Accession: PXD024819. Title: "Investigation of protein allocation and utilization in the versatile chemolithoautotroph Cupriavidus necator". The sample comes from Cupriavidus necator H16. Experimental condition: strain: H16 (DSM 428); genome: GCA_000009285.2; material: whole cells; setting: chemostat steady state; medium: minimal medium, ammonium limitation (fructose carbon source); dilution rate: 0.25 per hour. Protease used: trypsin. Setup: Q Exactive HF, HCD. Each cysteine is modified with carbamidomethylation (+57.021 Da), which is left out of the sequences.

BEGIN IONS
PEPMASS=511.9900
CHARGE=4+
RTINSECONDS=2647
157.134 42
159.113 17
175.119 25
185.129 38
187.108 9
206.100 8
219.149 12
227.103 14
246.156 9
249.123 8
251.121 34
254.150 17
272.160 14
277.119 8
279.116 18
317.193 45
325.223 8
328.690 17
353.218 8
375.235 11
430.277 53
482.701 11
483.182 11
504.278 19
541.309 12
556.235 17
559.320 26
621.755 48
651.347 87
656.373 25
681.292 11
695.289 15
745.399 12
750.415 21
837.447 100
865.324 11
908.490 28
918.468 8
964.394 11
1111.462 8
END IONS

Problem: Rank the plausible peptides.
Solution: MFVDSHCHIDFPELAAR
P(correct): 99%
Other candidates: none found

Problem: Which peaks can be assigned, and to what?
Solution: y(4) (430.277), b(10)++ (621.755), y(3) (317.193), a(2) (251.121), y(5) (559.320), y(1) (175.119), y(6) (656.373), b(2) (279.116), y(6)++ (328.690), b(11)++ (695.289), y(5)-H2O (541.309), y(2) (246.156), y(8) (918.468)